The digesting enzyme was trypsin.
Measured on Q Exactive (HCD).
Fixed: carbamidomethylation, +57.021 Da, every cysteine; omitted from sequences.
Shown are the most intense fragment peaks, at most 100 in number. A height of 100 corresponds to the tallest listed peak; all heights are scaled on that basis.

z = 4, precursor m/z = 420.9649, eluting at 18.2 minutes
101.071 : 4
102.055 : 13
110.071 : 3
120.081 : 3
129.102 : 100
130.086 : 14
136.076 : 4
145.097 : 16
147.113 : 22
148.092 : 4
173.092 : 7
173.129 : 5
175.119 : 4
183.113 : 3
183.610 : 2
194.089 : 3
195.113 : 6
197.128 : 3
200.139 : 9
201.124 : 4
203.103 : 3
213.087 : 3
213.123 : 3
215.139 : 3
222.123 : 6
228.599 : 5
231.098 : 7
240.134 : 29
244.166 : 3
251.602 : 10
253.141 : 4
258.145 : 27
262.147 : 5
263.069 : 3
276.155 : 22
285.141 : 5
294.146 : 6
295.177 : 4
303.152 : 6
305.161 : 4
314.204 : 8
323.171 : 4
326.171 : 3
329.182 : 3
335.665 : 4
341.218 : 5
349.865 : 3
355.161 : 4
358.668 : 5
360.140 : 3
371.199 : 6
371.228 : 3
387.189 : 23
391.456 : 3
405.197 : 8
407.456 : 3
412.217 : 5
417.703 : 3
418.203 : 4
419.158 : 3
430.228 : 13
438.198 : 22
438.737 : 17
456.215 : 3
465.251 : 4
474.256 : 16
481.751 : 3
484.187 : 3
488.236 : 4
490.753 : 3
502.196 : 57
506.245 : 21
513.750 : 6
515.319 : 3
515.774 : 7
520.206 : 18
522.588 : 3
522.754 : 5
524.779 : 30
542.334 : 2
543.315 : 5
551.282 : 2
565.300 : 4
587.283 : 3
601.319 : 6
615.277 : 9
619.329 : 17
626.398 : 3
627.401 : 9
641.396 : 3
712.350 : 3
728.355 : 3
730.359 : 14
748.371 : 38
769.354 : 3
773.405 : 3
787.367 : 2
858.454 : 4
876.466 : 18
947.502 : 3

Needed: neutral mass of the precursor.
The m/z less the proton mass (1.00728), all multiplied by 4, is 1679.830 Da.

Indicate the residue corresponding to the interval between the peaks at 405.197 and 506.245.
Gap of 101.048 observed, consistent with residue mass 101.048 for threonine (T).

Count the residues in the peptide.
14 residues in total.

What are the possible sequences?
EKM[Oxidation]DLTAKELTEEK 99%

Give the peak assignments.
102.055 = a1 | 129.102 = y1-H2O | 130.086 = y1-NH3 | 145.097 = int. TA-CO | 147.113 = y1 | 173.092 = int. TA | 194.089 = b3-H2O++ | 197.128 = int. LT-H2O | 200.139 = int. AK | 203.103 = y3++ | 213.087 = int. TE-H2O | 215.139 = int. LT | 231.098 = int. TE | 240.134 = b2-H2O | 251.602 = b4-H2O++ | 258.145 = b2 | 263.069 = int. M[Oxidation]D | 276.155 = y2 | 329.182 = int. AKE | 358.668 = b6-H2O++ | 360.140 = int. TEE | 371.228 = int. KEL | 387.189 = y3-H2O | 405.197 = y3 | 430.228 = y7-NH3++ | 438.737 = y7++ | 465.251 = y8-H2O++ | 474.256 = y8++ | 488.236 = y4-H2O | 502.196 = b4-H2O | 506.245 = y4 | 515.774 = y9-H2O++ | 520.206 = b4 | 522.754 = b9-H2O++ | 524.779 = y9++ | 601.319 = y5-H2O | 615.277 = b5-H2O | 619.329 = y5 | 712.350 = y12++ | 730.359 = y6-H2O | 748.371 = y6 | 787.367 = b7-H2O | 858.454 = y7-H2O | 876.466 = y7 | 947.502 = y8